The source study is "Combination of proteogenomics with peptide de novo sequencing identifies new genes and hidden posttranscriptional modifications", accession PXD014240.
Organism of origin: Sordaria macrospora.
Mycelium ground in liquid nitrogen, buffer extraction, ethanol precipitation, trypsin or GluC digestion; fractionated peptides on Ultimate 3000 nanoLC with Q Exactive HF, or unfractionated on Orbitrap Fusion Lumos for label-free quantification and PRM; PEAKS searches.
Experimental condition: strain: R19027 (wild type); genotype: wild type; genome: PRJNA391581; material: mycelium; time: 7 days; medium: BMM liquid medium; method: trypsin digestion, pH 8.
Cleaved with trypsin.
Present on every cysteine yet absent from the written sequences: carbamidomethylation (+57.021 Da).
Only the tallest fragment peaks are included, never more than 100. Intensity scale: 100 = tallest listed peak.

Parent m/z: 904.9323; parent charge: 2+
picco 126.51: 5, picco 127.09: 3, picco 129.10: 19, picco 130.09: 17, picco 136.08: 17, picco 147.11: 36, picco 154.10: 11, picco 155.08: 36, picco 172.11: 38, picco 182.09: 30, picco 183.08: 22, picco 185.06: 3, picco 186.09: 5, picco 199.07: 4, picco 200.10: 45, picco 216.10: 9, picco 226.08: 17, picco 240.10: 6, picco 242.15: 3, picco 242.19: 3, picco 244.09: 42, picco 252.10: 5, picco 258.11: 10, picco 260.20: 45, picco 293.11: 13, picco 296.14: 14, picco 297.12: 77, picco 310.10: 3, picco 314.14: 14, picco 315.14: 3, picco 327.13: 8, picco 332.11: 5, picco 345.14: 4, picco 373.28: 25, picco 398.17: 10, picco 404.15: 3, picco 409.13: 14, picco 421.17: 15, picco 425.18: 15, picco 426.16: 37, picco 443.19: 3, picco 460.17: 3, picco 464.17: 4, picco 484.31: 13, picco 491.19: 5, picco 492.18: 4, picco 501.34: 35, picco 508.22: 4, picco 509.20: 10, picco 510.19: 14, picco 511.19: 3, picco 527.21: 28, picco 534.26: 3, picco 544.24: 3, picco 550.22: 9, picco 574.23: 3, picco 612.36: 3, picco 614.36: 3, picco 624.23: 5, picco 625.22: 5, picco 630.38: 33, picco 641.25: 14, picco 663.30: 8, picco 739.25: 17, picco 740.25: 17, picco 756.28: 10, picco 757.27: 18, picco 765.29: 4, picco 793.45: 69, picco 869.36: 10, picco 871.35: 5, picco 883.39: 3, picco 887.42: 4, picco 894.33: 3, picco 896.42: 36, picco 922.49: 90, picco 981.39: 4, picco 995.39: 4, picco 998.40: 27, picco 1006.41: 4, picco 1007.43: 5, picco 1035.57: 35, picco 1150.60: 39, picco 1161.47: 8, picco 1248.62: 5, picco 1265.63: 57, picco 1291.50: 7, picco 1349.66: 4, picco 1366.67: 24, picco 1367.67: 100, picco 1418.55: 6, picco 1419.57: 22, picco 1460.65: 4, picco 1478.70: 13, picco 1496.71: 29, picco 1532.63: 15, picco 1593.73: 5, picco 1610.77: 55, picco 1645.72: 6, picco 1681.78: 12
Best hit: QANETDDIEYEQIIK - very strong
PTMs: none | Molecular formula: C77H121N19O31 | Theoretical neutral mass: 1807.8476 Da | Backbone bonds with an ion: 13 of 14 | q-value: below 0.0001 | Protein match: Cofilin (SMACR_12757, A0A8S9A0L3) | Residues: 113-127 | Taxon: Sordaria macrospora | Termini: one end was not made by the enzyme | Residues the ladder does not order: Q1-A2
Peak annotations: 129.10 [y_1-H2O], 130.09 [y_1-NH3], 136.08 [Y immonium], 147.11 [y_1], 172.11 [a_2], 182.09 [b_2-H2O], 183.08 [b_2-NH3], 186.09 [internal AN], 200.10 [b_2], 216.10 [internal NE-CO], 226.08 [internal NE-H2O], 240.10 [internal EQ-H2O], 242.15 [internal QI], 242.19 [y_2-H2O], 244.09 [internal NE], 258.11 [internal EQ], 260.20 [y_2], 293.11 [internal EY], 296.14 [b_3-H2O], 297.12 [b_3-NH3], 314.14 [b_3], 327.13 [internal NET-H2O], 332.11 [internal TDD], 345.14 [internal NET], 373.28 [y_3], 421.17 [internal YEQ], 425.18 [b_4-H2O], 426.16 [b_4-NH3], 443.19 [b_4], 460.17 [internal NETD], 484.31 [y_4-NH3], 501.34 [y_4], 527.21 [b_5-NH3], 534.26 [internal YEQI], 544.24 [b_5], 550.22 [internal EYEQ], 630.38 [y_5], 641.25 [b_6-H2O], 756.28 [b_7-H2O], 757.27 [b_7-NH3], 793.45 [y_6], 869.36 [b_8-H2O], 896.42 [prec-NH3++], 922.49 [y_7], 998.40 [b_9-H2O], 1035.57 [y_8], 1150.60 [y_9], 1161.47 [b_10-H2O], 1265.63 [y_10], 1291.50 [b_11-NH3], 1349.66 [y_11-NH3], 1366.67 [y_11], 1418.55 [b_12-H2O], 1419.57 [b_12-NH3], 1478.70 [y_12-NH3], 1532.63 [b_13-NH3], 1645.72 [b_14-NH3]